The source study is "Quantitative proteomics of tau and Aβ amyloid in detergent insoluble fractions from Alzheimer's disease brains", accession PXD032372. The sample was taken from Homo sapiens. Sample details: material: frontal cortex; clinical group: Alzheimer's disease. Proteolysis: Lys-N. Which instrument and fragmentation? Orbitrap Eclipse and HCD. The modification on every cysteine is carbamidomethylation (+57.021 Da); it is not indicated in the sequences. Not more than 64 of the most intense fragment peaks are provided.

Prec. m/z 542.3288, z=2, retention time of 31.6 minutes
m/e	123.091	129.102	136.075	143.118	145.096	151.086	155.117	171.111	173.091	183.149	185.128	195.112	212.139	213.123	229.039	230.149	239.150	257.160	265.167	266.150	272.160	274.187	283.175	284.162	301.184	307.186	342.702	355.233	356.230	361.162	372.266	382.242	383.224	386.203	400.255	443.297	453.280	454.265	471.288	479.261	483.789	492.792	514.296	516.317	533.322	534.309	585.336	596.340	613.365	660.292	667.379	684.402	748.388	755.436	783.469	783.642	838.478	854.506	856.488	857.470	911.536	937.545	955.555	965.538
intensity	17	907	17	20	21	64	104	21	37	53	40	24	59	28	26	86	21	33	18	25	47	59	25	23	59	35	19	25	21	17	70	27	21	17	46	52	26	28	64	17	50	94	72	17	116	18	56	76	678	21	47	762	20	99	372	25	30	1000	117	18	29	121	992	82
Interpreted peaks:
- 274.19: y2
- 516.32: y4
- 613.37: y5
- 307.19: y5^2+
- 684.40: y6
- 342.70: y6^2+
- 783.47: y7
- 854.51: y8
- 955.56: y9
- 230.15: b2
- 301.18: b3
- 400.26: b4
- 471.29: b5
- 483.79: b9^2+
- 257.16: y2-NH3
- 386.20: y3-NH3
- 596.34: y5-NH3
- 667.38: y6-NH3
- 937.55: y9-H2O
- 212.14: b2-H2O
- 213.12: b2-NH3
- 283.18: b3-H2O
- 284.16: b3-NH3
- 382.24: b4-H2O
- 383.22: b4-NH3
- 453.28: b5-H2O
- 454.27: b5-NH3
- 443.30: a5
- 533.32: precursor-H2O^2+
- 143.12: internal-AV-CO
- 145.10: internal-TA-CO
- 171.11: internal-AV
- 173.09: internal-TA
- 272.16: internal-TAV
Peptide call: KTAVAPIERV (prob. 99%)
Modified residues: none; Formula: C48H86N14O14; Calculated mass: 1082.6448 Da; Share of listed intensity explained: 70%